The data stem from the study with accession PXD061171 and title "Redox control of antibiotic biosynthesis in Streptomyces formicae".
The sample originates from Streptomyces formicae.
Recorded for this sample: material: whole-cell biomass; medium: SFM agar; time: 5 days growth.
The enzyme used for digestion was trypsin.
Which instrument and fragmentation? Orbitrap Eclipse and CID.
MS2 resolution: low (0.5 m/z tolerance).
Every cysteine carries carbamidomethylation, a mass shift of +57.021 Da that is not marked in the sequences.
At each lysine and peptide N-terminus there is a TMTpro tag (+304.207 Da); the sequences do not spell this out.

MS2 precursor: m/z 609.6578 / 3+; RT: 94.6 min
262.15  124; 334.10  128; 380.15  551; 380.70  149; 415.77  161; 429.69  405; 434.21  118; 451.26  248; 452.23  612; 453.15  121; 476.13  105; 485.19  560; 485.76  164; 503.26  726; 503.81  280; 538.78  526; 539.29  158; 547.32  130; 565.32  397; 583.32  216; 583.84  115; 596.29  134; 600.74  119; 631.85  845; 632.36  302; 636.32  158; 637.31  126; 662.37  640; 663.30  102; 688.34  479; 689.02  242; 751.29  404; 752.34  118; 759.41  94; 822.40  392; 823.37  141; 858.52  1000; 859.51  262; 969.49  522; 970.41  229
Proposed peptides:
  ELDPVFADALW[+3.9949]SR - 90%
PTMs: oxidation to kynurenine on W11; Theoretical neutral mass: 1825.9535 Da; Precursor error: -1.1 ppm; Explained intensity: 74%; Neutral mass: 1825.952 Da
Peak assignments: 858.52 b5 | 631.85 b9^2 | 503.26 b6^2 | 662.37 b3 | 452.23 y3 | 485.19 y8^2 | 538.78 b7^2 | 969.49 y8 | 688.34 b10^2 | 751.29 y6 | 565.32 y4 | 822.40 y7 | 859.51 b5 13C | 970.41 y8 13C | 583.32 y10^2 | 636.32 y5 | 823.37 y7 13C | 596.29 b8^2 | 547.32 b2 | 262.15 y2 | 453.15 y3 13C | 752.34 y6 13C | 434.21 b1 | 663.30 b3 13C | 759.41 b4